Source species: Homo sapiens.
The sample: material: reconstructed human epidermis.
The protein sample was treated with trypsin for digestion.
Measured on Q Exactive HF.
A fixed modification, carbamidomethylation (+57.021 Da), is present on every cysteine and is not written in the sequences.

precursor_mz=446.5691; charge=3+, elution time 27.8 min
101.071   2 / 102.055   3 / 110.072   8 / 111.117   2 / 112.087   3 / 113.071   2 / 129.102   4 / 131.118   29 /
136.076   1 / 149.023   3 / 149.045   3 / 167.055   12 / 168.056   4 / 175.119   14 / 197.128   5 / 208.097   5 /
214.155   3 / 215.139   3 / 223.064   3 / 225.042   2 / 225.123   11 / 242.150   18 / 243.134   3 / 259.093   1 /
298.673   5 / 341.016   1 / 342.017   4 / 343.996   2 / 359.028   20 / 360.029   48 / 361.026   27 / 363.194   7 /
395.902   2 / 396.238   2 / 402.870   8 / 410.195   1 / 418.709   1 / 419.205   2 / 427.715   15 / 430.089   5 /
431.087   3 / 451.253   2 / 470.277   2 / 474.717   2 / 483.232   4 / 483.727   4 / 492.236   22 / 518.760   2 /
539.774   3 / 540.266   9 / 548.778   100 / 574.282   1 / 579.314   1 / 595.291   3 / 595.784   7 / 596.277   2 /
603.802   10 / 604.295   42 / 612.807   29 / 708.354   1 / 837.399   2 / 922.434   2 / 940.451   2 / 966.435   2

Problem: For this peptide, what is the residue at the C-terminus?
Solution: Arginine (R).

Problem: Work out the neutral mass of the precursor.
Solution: 1336.685 Da, found by subtracting 1.00728 from the m/z and multiplying the difference by 3.

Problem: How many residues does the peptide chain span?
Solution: The peptide has 10 residues.

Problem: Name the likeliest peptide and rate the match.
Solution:
1) LQLEEEQHRR	99%

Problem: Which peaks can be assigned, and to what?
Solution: 175.119: y1; 298.673: y4^2+; 363.194: y5^2+; 427.715: y6^2+; 492.236: y7^2+; 548.778: y8^2+; 612.807: y9^2+; 242.150: b2; 451.253: y3-17; 579.314: y4-17; 708.354: y5-17; 837.399: y6-17; 418.709: y6-18^2+; 419.205: y6-17^2+; 966.435: y7-17; 483.232: y7-18^2+; 483.727: y7-17^2+; 539.774: y8-18^2+; 540.266: y8-17^2+; 603.802: y9-18^2+; 604.295: y9-17^2+; 225.123: b2-17; 214.155: a2; 215.139: int. LE-28; 243.134: int. LE; 259.093: int. EE; 101.071: Imm-Q; 102.055: Imm-E; 110.072: Imm-H; 112.087: Imm-R-17

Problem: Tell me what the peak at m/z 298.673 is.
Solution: m/z 298.673 is assigned as y4^2+, that is, the last 4 residues (QHRR), charge 2+.

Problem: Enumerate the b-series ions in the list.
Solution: b2.

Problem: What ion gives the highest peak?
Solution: The ion at m/z 548.778 is y8^2+, corresponding to the last 8 residues (LEEEQHRR), charge 2+.

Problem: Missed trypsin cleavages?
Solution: Uncut after R9; total 1.